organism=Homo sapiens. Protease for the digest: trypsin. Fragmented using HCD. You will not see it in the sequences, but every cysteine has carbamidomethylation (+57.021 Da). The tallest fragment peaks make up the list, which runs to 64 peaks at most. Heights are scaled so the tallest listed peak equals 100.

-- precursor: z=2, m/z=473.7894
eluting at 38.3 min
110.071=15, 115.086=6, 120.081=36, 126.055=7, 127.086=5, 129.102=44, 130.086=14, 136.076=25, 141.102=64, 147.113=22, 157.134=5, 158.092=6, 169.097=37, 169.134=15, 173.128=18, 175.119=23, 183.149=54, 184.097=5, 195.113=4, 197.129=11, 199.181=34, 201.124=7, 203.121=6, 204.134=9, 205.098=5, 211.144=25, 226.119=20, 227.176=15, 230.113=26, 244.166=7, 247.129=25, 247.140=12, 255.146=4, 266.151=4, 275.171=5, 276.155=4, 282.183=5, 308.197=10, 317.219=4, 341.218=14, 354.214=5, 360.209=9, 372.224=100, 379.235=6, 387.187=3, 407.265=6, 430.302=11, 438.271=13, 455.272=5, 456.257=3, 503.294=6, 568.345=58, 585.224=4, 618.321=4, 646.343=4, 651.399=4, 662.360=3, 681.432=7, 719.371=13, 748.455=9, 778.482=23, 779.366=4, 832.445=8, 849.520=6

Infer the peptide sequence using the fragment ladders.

Given a precursor m/z of 473.7894 and a charge of 2+, the neutral mass equals 945.564 Da.

Beginning at water plus a proton (19.018), read the y ions from the C-terminus:
y1 147.113: +128.095 = K
y2 275.171: +128.058 = Q
y3 372.224: +97.053 = P
y5 568.345: +196.121 = a gap, perhaps P + V
y6 681.432: +113.087 = L/I
y7 778.482: +97.050 = P
y8 849.520: +71.038 = A
Gap between the last y ion and the whole peptide (MH+): 97.05 = P

The b series is read from the N-terminus and starts from a proton (1.007):
b2 169.097: +168.090 = a gap, perhaps A + P
b3 266.151: +97.054 = P
b4 379.235: +113.084 = L/I

The steps fix PAPL[196.121 Da]PQK, where a mass stands for residues that they leave open. Leu and Ile weigh the same, so both are written L.

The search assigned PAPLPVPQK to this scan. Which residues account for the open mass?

The gap of 196.121 is PV, calculated 196.121.
Total: 945.565 Da calculated, 945.564 Da from the precursor.

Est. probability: 0.99
Annotation: 129.102 = y1-H2O; 130.086 = y1-NH3; 141.102 = a2; 147.113 = y1; 169.097 = b2; 266.151 = b3; 275.171 = y2; 282.183 = internal APL; 308.197 = internal PLP; 341.218 = y6++; 354.214 = y3-H2O; 372.224 = y3; 379.235 = b4; 407.265 = internal PLPV; 568.345 = y5; 681.432 = y6; 778.482 = y7; 849.520 = y8